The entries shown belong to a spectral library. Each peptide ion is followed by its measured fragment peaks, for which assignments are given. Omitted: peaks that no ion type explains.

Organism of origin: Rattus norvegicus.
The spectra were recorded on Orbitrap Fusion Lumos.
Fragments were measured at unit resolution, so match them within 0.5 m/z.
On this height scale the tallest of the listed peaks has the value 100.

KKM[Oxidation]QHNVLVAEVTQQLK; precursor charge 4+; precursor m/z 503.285
mass=129.10, height=47 <y1-H2O or b2^2>
mass=147.05, height=27 <y1>
mass=260.16, height=18 <y2>
mass=370.19, height=22 <y3-H2O>
mass=371.23, height=28 <y3-NH3>
mass=388.20, height=19 <y3>
mass=392.27, height=20 <b6^2>
mass=441.83, height=78 <b7^2>
mass=498.34, height=100 <b8^2 or y4-H2O>
mass=516.25, height=27 <y4>
mass=532.22, height=18 <b4>
mass=547.93, height=51 <b9^2>
mass=583.46, height=50 <b10^2>
mass=617.31, height=91 <y5>
mass=618.30, height=29 <y5 isotope>
mass=647.91, height=31 <b11^2>
mass=716.31, height=24 <y6>
Confidence in the match: confident, 99%

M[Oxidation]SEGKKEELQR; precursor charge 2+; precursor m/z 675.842
mass=175.21, height=72 <y1>
mass=303.08, height=30 <y2>
mass=416.34, height=49 <y3>
mass=545.22, height=76 <y4>
mass=802.43, height=100 <y6>
mass=930.36, height=32 <y7>
mass=987.54, height=51 <y8>
mass=988.52, height=26 <y8 isotope>
Confidence in the match: confident, 99%

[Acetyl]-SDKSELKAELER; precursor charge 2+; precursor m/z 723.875
mass=175.14, height=43 <y1>
mass=355.12, height=13 <b3-H2O>
mass=417.15, height=27 <y3>
mass=442.12, height=45 <b4-H2O>
mass=460.05, height=16 <b4>
mass=537.89, height=24 <y9^2>
mass=546.23, height=19 <y4>
mass=601.98, height=37 <y10^2>
mass=617.25, height=52 <y5>
mass=618.29, height=24 <y5 isotope>
mass=684.19, height=15 <b6-H2O>
mass=745.39, height=70 <y6>
mass=746.38, height=39 <y6 isotope>
mass=858.36, height=54 <y7>
mass=970.49, height=13 <y8-NH3>
mass=987.42, height=49 <y8>
mass=988.44, height=32 <y8 isotope>
mass=1056.49, height=25 <y9-H2O>
mass=1074.56, height=100 <y9>
mass=1075.52, height=54 <y9 isotope>
Confidence in the match: confident, 99%